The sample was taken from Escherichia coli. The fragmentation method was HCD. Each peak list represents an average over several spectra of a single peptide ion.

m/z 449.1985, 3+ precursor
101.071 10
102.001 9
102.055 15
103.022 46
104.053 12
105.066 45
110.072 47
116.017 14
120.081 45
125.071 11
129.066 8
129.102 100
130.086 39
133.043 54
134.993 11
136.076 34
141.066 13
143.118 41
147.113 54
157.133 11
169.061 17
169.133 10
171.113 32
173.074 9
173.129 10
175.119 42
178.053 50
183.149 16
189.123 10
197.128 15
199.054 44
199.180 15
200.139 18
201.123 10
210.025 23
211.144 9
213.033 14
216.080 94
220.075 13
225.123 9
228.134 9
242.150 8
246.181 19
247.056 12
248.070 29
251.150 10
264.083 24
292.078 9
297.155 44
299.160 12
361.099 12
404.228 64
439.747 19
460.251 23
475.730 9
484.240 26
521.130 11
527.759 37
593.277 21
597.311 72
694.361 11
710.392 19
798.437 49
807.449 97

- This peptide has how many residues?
  The peptide has 11 residues.

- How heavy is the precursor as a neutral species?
  Computed: 1344.574 Da. Method: (m/z − 1.00728) × 3.

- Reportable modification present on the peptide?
  Yes. What should be reported: carbamidomethylation on C1 and carbamidomethylation on C4.

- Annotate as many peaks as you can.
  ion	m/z
imm M	104.053
imm H	110.072
a1	133.043
y2-H2O	171.113
y2	189.123
a2	264.083
b2	292.078
y5++	299.160
b3-H2O	361.099
y7++	404.228
y4	460.251
y8-NH3++	475.730
y8++	484.240
b4-H2O	521.130
y9++	527.759
y10++	593.277
y5	597.311
y6	710.392
y7	807.449

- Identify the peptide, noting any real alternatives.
  C[Carbamidomethyl]MSC[Carbamidomethyl]PLHRDGI
Posterior probability: 99%
Also possible: nothing close